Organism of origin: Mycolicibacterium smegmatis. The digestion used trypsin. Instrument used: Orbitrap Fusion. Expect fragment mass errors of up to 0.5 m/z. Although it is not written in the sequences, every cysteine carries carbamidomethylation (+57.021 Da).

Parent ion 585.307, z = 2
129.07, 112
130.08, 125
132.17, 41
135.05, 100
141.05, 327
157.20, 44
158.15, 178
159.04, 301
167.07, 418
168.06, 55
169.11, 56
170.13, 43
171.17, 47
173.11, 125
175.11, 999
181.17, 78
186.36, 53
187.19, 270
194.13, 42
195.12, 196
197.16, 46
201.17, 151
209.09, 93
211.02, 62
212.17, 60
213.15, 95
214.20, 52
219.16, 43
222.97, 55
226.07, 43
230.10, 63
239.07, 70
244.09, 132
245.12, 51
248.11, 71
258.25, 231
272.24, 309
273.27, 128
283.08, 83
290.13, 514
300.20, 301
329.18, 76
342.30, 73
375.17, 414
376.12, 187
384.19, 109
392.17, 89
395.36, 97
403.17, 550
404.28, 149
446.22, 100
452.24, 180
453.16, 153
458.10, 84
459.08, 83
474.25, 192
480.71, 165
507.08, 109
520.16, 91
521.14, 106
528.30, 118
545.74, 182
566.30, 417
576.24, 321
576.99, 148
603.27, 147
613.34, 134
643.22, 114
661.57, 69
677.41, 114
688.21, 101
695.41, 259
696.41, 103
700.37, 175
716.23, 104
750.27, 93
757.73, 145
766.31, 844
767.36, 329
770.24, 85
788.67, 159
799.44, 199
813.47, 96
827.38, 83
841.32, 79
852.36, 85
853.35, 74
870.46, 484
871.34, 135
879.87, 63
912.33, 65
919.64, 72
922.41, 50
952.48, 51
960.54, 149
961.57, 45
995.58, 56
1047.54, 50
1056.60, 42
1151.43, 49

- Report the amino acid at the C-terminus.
  Arginine (R)

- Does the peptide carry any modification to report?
  Negative.

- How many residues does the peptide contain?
  Residue count: 10.

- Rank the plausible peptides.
  1) LWAGETVTHR (prob. 0.99)

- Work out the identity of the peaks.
  175.11  y1
870.46  y8
576.24  precursor-H2O++
272.24  a2
159.04  imm W
300.20  b2
799.44  y7
158.15  y1-NH3
871.34  y8 M+1
613.34  y5
995.58  b9
157.20  y1-H2O
1056.60  y9